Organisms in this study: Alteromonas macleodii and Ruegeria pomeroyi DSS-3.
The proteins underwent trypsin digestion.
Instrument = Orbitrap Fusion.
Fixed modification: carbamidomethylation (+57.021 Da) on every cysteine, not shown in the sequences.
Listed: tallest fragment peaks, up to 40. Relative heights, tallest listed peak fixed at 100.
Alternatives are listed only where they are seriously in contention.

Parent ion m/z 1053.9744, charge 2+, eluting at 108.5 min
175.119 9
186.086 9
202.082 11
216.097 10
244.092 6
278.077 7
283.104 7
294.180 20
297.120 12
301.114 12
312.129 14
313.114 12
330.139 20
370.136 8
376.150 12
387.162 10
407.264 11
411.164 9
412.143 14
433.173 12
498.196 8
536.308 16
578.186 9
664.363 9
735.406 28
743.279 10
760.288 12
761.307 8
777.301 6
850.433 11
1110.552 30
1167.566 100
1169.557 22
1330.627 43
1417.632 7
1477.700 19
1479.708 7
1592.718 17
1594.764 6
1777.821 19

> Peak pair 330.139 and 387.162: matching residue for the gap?
That is a gap of 57.023, so it matches glycine (G) (residue mass 57.021).

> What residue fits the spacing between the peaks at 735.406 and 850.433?
The match is aspartate (D): gap 115.027, residue mass 115.027.

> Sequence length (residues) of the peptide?
Residue count: 18.

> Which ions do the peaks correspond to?
294.180 is y2+, 407.264 is y3+, 536.308 is y4+, 664.363 is y5+, 735.406 is y6+, 850.433 is y7+, 1110.552 is y9+, 1167.566 is y10+, 1330.627 is y11+, 1477.700 is y12+, 1592.718 is y13+, 1777.821 is y15+, 202.082 is b2+, 330.139 is b3+, 387.162 is b4+, 777.301 is b7+, 312.129 is b3-H2O+, 313.114 is b3-NH3+, 370.136 is b4-NH3+, 498.196 is b5-NH3+, 760.288 is b7-NH3+, 186.086 is int. QG, 216.097 is int. SQ, 244.092 is int. QD, 301.114 is int. GQD, 376.150 is int. PYD, 433.173 is int. GPYD

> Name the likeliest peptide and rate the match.
NSQGQDFYGPYDAQELFK
Chance of being right: 99%

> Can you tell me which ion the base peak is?
Ion: y10+. m/z: 1167.566. Corresponds to the last 10 residues (GPYDAQELFK), charge 1+.